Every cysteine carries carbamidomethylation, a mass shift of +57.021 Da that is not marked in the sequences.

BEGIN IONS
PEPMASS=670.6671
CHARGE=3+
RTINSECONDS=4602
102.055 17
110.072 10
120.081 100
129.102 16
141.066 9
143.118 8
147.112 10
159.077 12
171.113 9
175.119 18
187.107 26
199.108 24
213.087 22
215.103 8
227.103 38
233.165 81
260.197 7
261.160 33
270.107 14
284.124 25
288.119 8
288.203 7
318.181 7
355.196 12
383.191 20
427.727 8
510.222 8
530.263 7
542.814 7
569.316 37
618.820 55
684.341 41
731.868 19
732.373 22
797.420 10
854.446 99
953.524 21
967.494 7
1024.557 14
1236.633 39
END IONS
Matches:
* FLGTEPEPDAVGLDSGHIR (0.99)
PTMs: none
Formula: C88H136N24O30
Theoretical neutral mass: 2008.9854 Da
Precursor mass error: -3.0 ppm
Share of listed intensity explained: 90%
Backbone bonds with an ion: 12 of 18
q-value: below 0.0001
Observed mass: 2008.979 Da
What each peak is:
- imm. E, 102.055
- imm. H, 110.072
- imm. F, 120.081
- int GT-H2O, 141.066
- int LG-CO, 143.118
- int GT, 159.077
- int LG, 171.113
- y1, 175.119
- int EP-CO, 199.108
- int PD, 213.087
- int EP, 227.103
- a2, 233.165
- b2, 261.160
- int GTE-H2O, 270.107
- int PDA, 284.124
- int GTE, 288.119
- y2, 288.203
- b3, 318.181
- int PDAV, 383.191
- y8²⁺, 427.727
- int PEPDA, 510.222
- b5-H2O, 530.263
- y5, 569.316
- y12²⁺, 618.820
- y6, 684.341
- y14²⁺, 731.868
- y14²⁺ M+1, 732.373
- y7, 797.420
- y8, 854.446
- y9, 953.524
- y10, 1024.557
- y12, 1236.633

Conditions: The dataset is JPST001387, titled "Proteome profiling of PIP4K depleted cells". The analysed material came from Homo sapiens. Experimental condition: strain: U2OS; material: cells. The proteins had been digested by trypsin. Tandem mass spectra were obtained on Q Exactive.